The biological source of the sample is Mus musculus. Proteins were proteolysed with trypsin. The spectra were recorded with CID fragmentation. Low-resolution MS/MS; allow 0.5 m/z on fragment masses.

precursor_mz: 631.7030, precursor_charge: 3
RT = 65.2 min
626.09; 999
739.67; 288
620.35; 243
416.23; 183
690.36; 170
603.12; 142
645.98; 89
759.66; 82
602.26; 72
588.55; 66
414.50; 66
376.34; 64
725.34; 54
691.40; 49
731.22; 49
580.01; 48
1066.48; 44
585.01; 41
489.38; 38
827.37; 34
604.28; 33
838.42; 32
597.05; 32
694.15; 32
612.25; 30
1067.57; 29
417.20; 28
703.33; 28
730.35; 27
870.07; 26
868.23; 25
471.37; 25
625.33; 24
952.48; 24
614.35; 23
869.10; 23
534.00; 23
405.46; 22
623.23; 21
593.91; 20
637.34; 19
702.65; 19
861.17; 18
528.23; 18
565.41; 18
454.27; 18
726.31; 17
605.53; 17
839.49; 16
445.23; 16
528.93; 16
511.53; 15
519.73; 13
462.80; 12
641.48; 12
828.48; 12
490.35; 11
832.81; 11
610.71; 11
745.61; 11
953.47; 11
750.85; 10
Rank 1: (+229.16)-ADPVLLNNHSNLK(+229.16) (secure)
Calculated monoisotopic mass: 1892.0885 Da | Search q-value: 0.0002 | Species: Mus musculus | Precursor neutral mass: 1892.087 Da
Annotation:
mz,ion
739.67,y11 2+
416.23,b2
690.36,y4
603.12,y3
645.98,b10 2+
759.66,b12 2+
602.26,b9 2+
725.34,b5
691.40,y4 isotope
1066.48,b8
489.38,y2
827.37,y5
604.28,y3 isotope
838.42,b6
612.25,b4
1067.57,b8 isotope
417.20,b2 isotope
952.48,b7
726.31,b5 isotope
839.49,b6 isotope
828.48,y5 isotope
490.35,y2 isotope
953.47,b7 isotope